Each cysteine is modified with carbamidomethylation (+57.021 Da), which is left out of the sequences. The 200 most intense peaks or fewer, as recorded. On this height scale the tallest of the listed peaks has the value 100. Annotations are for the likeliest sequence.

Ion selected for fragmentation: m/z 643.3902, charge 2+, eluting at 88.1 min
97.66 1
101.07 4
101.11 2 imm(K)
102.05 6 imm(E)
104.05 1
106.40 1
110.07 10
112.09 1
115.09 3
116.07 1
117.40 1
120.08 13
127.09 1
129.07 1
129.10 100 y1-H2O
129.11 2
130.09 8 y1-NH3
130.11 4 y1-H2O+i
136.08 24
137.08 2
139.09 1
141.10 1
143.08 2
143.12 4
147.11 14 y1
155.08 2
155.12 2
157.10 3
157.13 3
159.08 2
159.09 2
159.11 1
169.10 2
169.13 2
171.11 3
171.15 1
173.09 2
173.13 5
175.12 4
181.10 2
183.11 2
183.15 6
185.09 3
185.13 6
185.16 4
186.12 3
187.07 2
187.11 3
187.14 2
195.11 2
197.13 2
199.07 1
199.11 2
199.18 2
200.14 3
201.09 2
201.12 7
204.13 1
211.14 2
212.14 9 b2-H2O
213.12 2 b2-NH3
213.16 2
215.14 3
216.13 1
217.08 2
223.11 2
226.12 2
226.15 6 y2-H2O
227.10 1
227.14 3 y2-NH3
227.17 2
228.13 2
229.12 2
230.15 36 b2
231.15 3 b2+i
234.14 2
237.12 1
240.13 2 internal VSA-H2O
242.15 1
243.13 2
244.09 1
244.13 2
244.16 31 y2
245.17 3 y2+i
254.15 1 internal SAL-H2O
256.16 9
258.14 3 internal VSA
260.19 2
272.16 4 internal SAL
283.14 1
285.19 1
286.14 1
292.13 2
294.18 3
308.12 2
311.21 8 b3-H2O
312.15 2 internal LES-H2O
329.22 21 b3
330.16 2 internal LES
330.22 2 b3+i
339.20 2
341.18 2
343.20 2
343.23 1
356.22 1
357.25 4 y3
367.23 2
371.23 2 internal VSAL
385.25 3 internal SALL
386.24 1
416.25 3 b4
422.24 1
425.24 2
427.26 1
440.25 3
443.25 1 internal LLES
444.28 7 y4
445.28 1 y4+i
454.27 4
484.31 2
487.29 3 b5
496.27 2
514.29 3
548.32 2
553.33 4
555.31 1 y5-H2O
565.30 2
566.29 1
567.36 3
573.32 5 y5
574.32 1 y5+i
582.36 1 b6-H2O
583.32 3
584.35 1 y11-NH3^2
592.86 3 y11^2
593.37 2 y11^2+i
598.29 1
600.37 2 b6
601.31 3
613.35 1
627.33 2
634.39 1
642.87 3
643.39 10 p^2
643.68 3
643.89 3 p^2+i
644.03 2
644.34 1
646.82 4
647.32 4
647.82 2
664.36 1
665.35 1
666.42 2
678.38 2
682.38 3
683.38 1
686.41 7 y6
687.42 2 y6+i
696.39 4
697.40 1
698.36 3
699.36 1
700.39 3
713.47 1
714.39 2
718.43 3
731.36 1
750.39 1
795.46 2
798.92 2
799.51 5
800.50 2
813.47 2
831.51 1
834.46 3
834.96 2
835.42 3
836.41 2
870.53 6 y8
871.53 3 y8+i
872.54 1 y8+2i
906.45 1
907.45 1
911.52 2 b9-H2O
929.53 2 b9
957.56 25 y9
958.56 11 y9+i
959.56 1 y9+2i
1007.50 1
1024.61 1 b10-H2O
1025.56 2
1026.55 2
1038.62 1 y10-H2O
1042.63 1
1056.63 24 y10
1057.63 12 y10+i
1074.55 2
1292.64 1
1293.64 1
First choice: TKVSALLESLPK
Confidence in the match: 99%
Elemental formula: C58H104N14O18
Calculated monoisotopic mass: 1284.7653 Da
Bonds covered: 11 of 11
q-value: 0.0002
Precursor neutral mass: 1284.766 Da
Stretches of unproven order: none

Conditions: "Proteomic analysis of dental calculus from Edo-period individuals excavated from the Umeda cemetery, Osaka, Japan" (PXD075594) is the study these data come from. Calculus (<10 mg) decalcified with EDTA (Tryps-IN protocol); EDTA supernatant and washed pellet fractions digested with trypsin and Lys-C, C18 StageTip cleanup; LC-MS/MS on Orbitrap Q Exactive Plus. Peptides were generated by digestion with trypsin. The instrument was Q Exactive Plus, and the fragmentation method was HCD.